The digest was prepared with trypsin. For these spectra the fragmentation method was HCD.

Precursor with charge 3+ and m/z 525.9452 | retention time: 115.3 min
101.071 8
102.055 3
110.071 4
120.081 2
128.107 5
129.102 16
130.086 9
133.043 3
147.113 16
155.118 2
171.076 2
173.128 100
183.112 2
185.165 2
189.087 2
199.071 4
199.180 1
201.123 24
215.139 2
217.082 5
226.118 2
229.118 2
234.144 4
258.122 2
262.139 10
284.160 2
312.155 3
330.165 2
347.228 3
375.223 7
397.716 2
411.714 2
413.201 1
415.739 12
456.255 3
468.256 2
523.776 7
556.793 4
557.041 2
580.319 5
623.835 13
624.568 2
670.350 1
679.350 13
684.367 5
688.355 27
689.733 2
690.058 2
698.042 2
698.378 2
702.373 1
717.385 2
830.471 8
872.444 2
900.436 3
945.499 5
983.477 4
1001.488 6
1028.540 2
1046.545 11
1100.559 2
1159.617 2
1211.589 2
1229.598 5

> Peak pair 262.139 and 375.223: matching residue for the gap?
The residue mass of leucine or isoleucine (L/I) is 113.084, which matches the gap of 113.084.

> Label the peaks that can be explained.
- y1, 147.113
- y2, 262.139
- y3, 375.223
- y6, 717.385
- y7, 830.471
- y7++, 415.739
- y8, 945.499
- y9, 1046.545
- y9++, 523.776
- y10++, 580.319
- y11++, 623.835
- y12++, 688.355
- b2, 201.123
- b3, 330.165
- y1-H2O, 129.102
- y1-NH3, 130.086
- y9-H2O, 1028.540
- y12-H2O++, 679.350
- b2-H2O, 183.112
- b3-H2O, 312.155
- a2, 173.128
- internal ES-CO, 189.087
- internal ES-H2O, 199.071
- internal IT, 215.139
- internal ES, 217.082
- internal VE, 229.118
- internal DIRA, 456.255
- imm(E), 102.055

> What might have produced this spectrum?
- TVESITDIRADIDK: 99%

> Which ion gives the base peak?
Identity of m/z 173.128: a2 - the first 2 residues (TV), charge 1+, minus CO.